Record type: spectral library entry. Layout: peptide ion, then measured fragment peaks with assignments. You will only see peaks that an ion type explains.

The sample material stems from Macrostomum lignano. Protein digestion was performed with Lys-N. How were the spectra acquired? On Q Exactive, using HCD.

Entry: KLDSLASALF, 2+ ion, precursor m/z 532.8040
#1 120.081;100 immonium F
#2 141.066;3 int AS-H2O
#3 157.134;4 int LA-CO
#4 159.077;2 int AS
#5 166.087;77 y1
#6 185.129;4 int LA
#7 201.124;2 int SL
#8 272.161;3 int SLA
#9 279.171;13 y2
#10 298.139;2 int LDS-H2O
#11 316.150;3 int LDS
#12 339.203;2 b3-H2O
#13 343.197;3 int LASA
#14 349.198;9 b7-H2O²⁺
#15 357.213;4 b3
#16 387.187;4 int DSLA
#17 444.247;2 b4
#18 529.334;2 a5
#19 539.320;3 b5-H2O
#20 557.331;8 b5
#21 610.359;3 b6-H2O
#22 628.368;8 b6
#23 697.389;16 b7-H2O
#24 715.400;10 b7
#25 758.442;6 a8
#26 768.426;11 b8-H2O
#27 786.437;30 b8
#28 871.527;3 a9
#29 881.511;2 b9-H2O
#30 899.522;6 b9
Confidence in the match: very strong, 99%

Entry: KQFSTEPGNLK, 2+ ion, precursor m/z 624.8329
#1 101.072;11 immonium Q
#2 101.108;6 a1
#3 102.056;9 immonium E
#4 120.081;10 immonium F
#5 129.103;100 y1-H2O
#6 130.087;7 y1-NH3
#7 147.113;8 y1
#8 239.151;8 b2-H2O
#9 240.135;13 b2-NH3
#10 257.161;4 b2
#11 269.125;9 int PGN
#12 382.209;4 int PGNL
#13 511.288;3 y5-NH3
#14 528.316;27 y5
#15 845.439;7 y8
#16 992.508;12 y9
#17 1103.545;4 y10-NH3
#18 1120.562;3 y10
Confidence in the match: very strong, 99%

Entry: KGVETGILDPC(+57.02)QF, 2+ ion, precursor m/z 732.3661
#1 101.072;30 immonium Q
#2 102.056;14 immonium E
#3 120.081;89 immonium F
#4 133.043;17 immonium C(cam)
#5 166.087;21 y1
#6 276.135;43 y2-H2O
#7 277.119;35 y2-NH3
#8 294.145;16 y2
#9 373.118;8 int DPC(+57.02)
#10 386.150;37 int PC(+57.02)Q
#11 414.236;11 b4
#12 437.150;13 y3-NH3
#13 454.176;8 y3
#14 515.283;8 b5
#15 534.203;16 y4-NH3
#16 551.230;28 y4
#17 572.304;7 b6
#18 657.395;10 a7
#19 667.381;6 b7-H2O
#20 685.390;32 b7
#21 798.474;28 b8
#22 895.493;9 b9-H2O
#23 913.501;100 b9
#24 1170.586;11 b11
Confidence in the match: very strong, 99%